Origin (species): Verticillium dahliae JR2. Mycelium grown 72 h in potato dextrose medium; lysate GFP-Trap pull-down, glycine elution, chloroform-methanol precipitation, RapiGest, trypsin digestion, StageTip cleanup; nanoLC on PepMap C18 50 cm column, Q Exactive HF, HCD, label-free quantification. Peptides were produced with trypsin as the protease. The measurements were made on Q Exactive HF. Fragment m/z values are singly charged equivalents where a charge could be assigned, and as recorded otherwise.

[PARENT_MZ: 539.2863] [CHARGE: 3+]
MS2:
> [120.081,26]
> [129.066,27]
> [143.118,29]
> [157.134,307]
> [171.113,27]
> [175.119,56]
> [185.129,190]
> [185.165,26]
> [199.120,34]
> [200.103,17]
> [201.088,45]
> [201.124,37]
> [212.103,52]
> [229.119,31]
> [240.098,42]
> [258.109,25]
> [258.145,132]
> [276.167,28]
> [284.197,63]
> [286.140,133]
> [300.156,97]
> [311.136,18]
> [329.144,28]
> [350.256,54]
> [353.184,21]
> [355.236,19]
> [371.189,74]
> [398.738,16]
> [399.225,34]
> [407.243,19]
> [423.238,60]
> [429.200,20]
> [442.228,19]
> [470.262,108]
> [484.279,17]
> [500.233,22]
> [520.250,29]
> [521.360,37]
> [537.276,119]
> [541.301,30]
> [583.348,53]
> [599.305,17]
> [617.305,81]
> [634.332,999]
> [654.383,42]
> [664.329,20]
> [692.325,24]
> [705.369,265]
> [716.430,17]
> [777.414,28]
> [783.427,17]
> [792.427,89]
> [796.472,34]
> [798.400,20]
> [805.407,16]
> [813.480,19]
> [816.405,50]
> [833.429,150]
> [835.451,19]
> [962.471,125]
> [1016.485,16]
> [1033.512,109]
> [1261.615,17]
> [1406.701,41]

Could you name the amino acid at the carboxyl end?
Residue: arginine (R).

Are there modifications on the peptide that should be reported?
None.

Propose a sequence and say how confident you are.
AIVADLAEQAPNFTR
Confidence in the match: very high
Competing matches: -

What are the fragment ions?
[(120.081, "immonium F"), (143.118, "internal VA-CO"), (157.134, "a(2)"), (171.113, "internal VA"), (175.119, "y(1)"), (185.129, "b(2)"), (200.103, "internal QA"), (201.088, "internal AE"), (201.124, "internal DL-CO"), (212.103, "internal PN"), (229.119, "internal DL"), (240.098, "internal EQ-H2O"), (258.109, "internal EQ"), (276.167, "y(2)"), (284.197, "b(3)"), (286.140, "internal VAD"), (300.156, "internal ADL"), (311.136, "internal AEQ-H2O"), (329.144, "internal AEQ"), (353.184, "y(6)^2"), (355.236, "b(4)"), (399.225, "internal IVAD"), (423.238, "y(3)"), (429.200, "internal DLAE"), (442.228, "internal LAEQ"), (470.262, "b(5)"), (520.250, "y(4)-NH3"), (537.276, "y(4)"), (583.348, "b(6)"), (617.305, "y(5)-NH3"), (634.332, "y(5)"), (654.383, "b(7)"), (705.369, "y(6)"), (783.427, "b(8)"), (816.405, "y(7)-NH3"), (833.429, "y(7)"), (962.471, "y(8)"), (1016.485, "y(9)-NH3"), (1033.512, "y(9)"), (1261.615, "y(11)")]

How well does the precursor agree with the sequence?
Using the theoretical m/z of 539.2861, one obtains an error of +0.3 ppm.

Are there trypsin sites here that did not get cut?
No, none.

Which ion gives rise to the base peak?
That's y(5) at m/z 634.332, in other words the last 5 residues (PNFTR), charge 1+.